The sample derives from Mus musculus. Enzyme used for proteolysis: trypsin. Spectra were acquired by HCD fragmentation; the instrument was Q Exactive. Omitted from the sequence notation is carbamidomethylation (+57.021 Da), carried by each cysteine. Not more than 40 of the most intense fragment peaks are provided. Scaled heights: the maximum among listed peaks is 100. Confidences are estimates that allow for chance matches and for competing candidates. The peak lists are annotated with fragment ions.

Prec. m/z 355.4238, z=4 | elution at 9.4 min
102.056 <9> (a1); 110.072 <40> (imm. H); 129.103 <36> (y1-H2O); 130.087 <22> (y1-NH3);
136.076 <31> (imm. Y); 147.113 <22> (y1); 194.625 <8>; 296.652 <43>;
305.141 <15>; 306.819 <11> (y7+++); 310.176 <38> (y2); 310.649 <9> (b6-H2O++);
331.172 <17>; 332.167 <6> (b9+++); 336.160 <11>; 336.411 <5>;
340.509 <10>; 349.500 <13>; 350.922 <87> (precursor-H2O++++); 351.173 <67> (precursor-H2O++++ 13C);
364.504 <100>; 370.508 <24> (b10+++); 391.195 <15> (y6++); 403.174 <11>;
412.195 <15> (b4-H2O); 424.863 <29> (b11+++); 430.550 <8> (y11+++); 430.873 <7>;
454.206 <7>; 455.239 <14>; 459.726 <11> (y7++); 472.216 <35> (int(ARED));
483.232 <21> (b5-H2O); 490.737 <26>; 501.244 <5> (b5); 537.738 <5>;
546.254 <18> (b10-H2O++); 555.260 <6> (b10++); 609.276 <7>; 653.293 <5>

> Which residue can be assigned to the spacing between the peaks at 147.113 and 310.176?
Measured gap 163.063 versus residue mass 163.063: a match to tyrosine (Y).

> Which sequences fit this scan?
ESRGAHAREDYK
Match probability: 99%

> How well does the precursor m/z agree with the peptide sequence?
Computed m/z 355.4247, giving -2.6 ppm error.

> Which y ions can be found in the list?
y1, y2, y6, y7 and y11.

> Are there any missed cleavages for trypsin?
The enzyme failed to cut after R3 and R8, giving a count of 2.

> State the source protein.
Succinate dehydrogenase [ubiquinone] flavoprotein subunit, mitochondrial (Sdha, Q8K2B3), residues 587 to 598.